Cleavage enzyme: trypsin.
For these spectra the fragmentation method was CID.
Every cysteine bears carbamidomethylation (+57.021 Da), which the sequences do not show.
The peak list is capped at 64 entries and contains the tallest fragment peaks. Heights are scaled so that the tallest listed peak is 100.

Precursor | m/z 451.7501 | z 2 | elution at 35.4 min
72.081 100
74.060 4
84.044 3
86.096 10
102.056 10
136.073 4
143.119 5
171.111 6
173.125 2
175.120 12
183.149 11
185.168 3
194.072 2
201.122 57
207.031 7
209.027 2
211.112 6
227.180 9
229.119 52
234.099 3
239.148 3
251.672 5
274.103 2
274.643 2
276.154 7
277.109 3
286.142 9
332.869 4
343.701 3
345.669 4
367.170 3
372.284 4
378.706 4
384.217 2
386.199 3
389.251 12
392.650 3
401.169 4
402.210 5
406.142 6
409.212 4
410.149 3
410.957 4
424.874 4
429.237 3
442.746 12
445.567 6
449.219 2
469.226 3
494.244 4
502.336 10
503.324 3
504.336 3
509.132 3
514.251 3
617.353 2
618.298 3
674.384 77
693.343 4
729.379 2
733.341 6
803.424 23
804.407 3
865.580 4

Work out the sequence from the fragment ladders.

The precursor m/z of 451.7501 at charge 2+ translates to a neutral mass of 901.486 Da.

We read the y series from the C-terminus, starting from water plus a proton (19.018):
y1 175.120: +156.102 = R
y3 389.251: +214.131 = a gap, perhaps L/I + T
y4 502.336: +113.085 = L/I
y6 674.384: +172.048 = a gap, perhaps D + G
y7 803.424: +129.040 = E
What is left from the last y ion to MH+: 99.07 = V

b ladder, read from the N-terminal end, beginning with a proton (1.007):
b2 229.119: +228.112 = a gap, perhaps D + L/I, or E + V, or M + P
b3 286.142: +57.023 = G
b4 401.169: +115.027 = D
b5 514.251: +113.082 = L/I
Gap between the last b ion and the whole peptide (MH+, less water): 370.23 = an unresolved gap

Result: VEGDL<gap 214.131>R, incomplete where a mass is shown. Any L could be I.

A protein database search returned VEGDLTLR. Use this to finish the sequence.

TL accounts for the 214.131 gap (calc. 214.132).
Calculated mass 901.487 Da; observed 901.486 Da.

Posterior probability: 99%
Matched peaks: 72.081 is immonium V, 74.060 is immonium T, 84.044 is immonium E-H2O, 86.096 is immonium L/I, 102.056 is immonium E, 175.120 is y1, 201.122 is a2, 211.112 is b2-H2O, 229.119 is b2, 251.672 is y4++, 286.142 is b3, 389.251 is y3, 401.169 is b4, 442.746 is parent-H2O++, 502.336 is y4, 514.251 is b5, 674.384 is y6, 803.424 is y7